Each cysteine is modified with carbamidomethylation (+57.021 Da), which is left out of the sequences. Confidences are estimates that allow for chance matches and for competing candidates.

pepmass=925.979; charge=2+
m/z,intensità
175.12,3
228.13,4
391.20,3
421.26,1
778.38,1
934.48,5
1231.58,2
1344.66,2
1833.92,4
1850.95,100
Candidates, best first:
  VQYVLAQDRNNEVFR (90%)
Molecular formula: C81H127N25O25
Calculated monoisotopic mass: 1849.9435 Da
Explained intensity: 97%
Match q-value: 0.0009
Protein: Vitellogenin (NEMVEDRAFT_v1g205229, A7S177)
Residues: 1345-1359
Precursor neutral mass: 1849.943 Da
Residues the ladder does not order: V1-Q2, V4-D8, N10-E12, V13-F14
Fragment annotation:
  175.12 y1 +R
  421.26 y3 +VF
  778.38 y6 +NNE
  934.48 y7 +R
  228.13 b2 +VQ
  391.20 b3 +Y
  1231.58 y10-NH3
  1344.66 y11-NH3
  1850.95 parent

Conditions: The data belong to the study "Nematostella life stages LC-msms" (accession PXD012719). The biological material was derived from Nematostella vectensis. The sample was digested using trypsin. The instrument in this experiment was Q Exactive. The software merged each recognised isotope cluster into one peak at charge 1.